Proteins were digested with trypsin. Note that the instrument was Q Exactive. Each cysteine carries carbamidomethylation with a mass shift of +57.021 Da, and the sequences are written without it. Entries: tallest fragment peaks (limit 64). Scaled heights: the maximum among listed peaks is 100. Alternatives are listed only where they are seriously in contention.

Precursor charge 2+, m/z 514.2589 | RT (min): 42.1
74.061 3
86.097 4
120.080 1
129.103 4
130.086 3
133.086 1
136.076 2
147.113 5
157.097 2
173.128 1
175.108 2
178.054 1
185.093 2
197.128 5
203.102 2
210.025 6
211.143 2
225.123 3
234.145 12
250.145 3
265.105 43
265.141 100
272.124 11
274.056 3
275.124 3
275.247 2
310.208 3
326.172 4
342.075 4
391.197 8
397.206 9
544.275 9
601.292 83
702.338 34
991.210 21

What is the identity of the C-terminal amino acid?
K, lysine.

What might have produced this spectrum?
LPDTFGSYK
Confidence in the match: strong

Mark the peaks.
601.292 (y5), 702.338 (y6), 397.206 (y3), 147.113 (y1), 129.103 (y1-H2O), 326.172 (b3), 86.097 (imm L/I), 74.061 (imm T), 130.086 (y1-NH3), 211.143 (b2), 136.076 (imm Y), 120.080 (imm F)

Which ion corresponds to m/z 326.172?
It is b3 at m/z 326.172: the first 3 residues (LPD), charge 1+.

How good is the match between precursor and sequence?
The calculated m/z comes out at 514.2584, for an error of +1.0 ppm.

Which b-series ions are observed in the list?
b2 and b3.

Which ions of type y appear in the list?
y1, y3, y5 and y6.